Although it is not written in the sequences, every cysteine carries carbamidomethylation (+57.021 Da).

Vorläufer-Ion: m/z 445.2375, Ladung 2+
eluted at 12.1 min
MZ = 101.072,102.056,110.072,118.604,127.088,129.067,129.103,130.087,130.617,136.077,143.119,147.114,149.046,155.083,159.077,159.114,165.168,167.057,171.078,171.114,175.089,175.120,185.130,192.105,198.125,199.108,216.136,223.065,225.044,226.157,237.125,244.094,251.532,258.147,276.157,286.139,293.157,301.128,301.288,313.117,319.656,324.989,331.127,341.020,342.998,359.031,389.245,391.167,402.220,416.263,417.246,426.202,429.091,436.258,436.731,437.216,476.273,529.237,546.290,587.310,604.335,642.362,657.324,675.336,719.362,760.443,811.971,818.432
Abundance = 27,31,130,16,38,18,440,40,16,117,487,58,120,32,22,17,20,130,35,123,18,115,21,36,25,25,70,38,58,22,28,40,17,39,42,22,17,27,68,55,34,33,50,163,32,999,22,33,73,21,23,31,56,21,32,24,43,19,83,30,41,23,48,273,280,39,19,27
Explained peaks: 143.119 is a2 | 129.103 is y1-H2O | 719.362 is y6 | 171.114 is b2 | 147.114 is y1 | 313.117 is DQS-H2O internal | 331.127 is DQS internal | 476.273 is y4 | 276.157 is y2 | 604.335 is y5 | 130.087 is y1-NH3 | 258.147 is a3 | 102.056 is imm E | 587.310 is y5-NH3 | 818.432 is y7 | 101.072 is imm Q | 286.139 is b3 | 389.245 is y3
Proposed peptides: {"AVDQSIEK": "high"}
Elemental formula: C37H64N10O15
Calculated mass: 888.4553 Da
Mass error: +5.8 ppm
Backbone bonds with an ion: 7 of 7
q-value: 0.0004
Protein: Lysosome membrane protein 2 (SCARB2, Q14108)
Measured neutral mass: 888.460 Da
Stretches of unproven order: none

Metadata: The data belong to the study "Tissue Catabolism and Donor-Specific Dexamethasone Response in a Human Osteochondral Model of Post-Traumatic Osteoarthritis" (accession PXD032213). organism=Homo sapiens. Experimental condition: material: explant culture medium; clinical group: normal (Collins grade 0-1); treatment: mechanical injury + TNF-alpha/IL-6/sIL-6R; dose: 60% strain impact; 25 ng/mL TNF-alpha + 50 ng/mL IL-6 + 250 ng/mL sIL-6R; time: pooled medium days 3-21; medium: low-glucose phenol red-free DMEM. Proteins were subjected to digestion with trypsin. The measurements used Q Exactive HF-X as the mass spectrometer and HCD for fragmentation.